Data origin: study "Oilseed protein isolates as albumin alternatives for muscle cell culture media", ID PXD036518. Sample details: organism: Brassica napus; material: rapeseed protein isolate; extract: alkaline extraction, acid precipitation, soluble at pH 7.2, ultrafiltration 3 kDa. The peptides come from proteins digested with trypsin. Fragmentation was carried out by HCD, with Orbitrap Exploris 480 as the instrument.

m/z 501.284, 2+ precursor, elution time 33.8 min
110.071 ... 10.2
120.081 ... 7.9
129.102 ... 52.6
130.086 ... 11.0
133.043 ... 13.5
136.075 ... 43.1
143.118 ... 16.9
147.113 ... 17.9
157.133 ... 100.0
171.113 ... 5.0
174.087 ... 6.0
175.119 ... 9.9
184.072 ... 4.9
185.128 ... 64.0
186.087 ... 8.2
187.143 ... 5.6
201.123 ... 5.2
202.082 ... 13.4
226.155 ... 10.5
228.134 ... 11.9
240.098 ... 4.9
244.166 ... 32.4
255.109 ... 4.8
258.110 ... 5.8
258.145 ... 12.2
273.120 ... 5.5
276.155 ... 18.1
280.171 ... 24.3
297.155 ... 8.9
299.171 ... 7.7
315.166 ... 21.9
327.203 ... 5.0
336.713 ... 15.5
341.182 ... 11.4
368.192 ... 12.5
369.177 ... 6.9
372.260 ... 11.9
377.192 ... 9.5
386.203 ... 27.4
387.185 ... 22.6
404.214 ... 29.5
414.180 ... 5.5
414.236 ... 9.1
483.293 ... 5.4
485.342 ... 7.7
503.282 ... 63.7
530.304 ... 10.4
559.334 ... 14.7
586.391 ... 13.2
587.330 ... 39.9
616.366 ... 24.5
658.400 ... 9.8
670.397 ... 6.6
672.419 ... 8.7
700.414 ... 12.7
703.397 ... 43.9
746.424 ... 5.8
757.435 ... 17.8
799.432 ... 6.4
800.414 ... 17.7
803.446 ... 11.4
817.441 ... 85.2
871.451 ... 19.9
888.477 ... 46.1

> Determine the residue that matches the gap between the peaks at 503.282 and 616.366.
They sit 113.084 apart, and that matches leucine or isoleucine (L/I) (residue mass 113.084).

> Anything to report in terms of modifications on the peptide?
No reportable modification.

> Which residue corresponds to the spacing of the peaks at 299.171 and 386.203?
The separation is 87.032, consistent with serine (S) at residue mass 87.032.

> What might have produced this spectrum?
LANSIVQEK [99%]

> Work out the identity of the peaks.
y1-H2O at 129.102; y1-NH3 at 130.086; y1 at 147.113; a2 at 157.133; int(NS-CO) at 174.087; int(NS-H2O) at 184.072; b2 at 185.128; int(AN) at 186.087; int(SI) at 201.123; int(NS) at 202.082; int(VQ) at 228.134; int(QE-H2O) at 240.098; int(ANS-H2O) at 255.109; int(QE) at 258.110; y2-H2O at 258.145; int(ANS) at 273.120; y2 at 276.155; int(NSI-H2O) at 297.155; b3 at 299.171; int(NSI) at 315.166; b4-H2O at 368.192; b4-NH3 at 369.177; b4 at 386.203; y3-NH3 at 387.185; y3 at 404.214; int(NSIV) at 414.236; y4 at 503.282; y5 at 616.366; y6 at 703.397; y7-H2O at 799.432; y7-NH3 at 800.414; y7 at 817.441; y8-NH3 at 871.451; y8 at 888.477

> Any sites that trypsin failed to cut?
The peptide contains none.

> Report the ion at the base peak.
m/z 157.133 is assigned as a2, that is, the first 2 residues (LA), charge 1+, minus CO.

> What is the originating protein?
Protein CutA, chloroplastic (HID58_059240, A0ABQ7ZSC1, Brassica napus), residues 98 to 106 (shared; other genes: 3).